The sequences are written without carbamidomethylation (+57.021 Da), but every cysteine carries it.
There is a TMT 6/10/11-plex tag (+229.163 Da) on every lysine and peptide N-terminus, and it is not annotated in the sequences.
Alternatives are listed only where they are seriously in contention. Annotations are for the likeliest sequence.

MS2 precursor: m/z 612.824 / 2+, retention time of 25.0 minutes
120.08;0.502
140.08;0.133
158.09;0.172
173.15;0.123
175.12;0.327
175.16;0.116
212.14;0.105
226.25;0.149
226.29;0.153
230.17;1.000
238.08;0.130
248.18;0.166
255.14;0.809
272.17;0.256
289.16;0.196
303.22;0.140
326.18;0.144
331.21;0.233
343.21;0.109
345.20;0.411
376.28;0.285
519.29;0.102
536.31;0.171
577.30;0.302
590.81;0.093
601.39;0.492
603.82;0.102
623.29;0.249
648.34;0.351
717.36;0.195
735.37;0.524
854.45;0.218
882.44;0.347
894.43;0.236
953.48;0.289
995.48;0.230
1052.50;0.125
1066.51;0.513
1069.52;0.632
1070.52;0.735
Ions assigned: imm. F 120.08, y1-NH3 158.09, y1 175.12, tag ion 230.17, y2-NH3 255.14, y2 272.17, y5++ 289.16, a1 303.22, y3-NH3 326.18, b1 331.21, y3 343.21, b3 519.29, y5 577.30, parent-H2O++ 603.82, b4 648.34, b5-H2O 717.36, b5 735.37, a6 854.45, b6 882.44, y8 894.43, b7 953.48
Putative peptide: TSTESFAPR - 99%
PTMs: only the fixed ones
Intensity explained: 57%
Bond coverage: 7 of 8
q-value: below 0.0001
Protein's organism: Homo sapiens

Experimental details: Sample: Homo sapiens. Conditions of this sample: strain: SaOS-2; material: osteosarcoma cells; tmt mix: MST4 overexpression and empty vector control, three replicates each. The peptides result from digestion with trypsin. Measured on Orbitrap Fusion (HCD).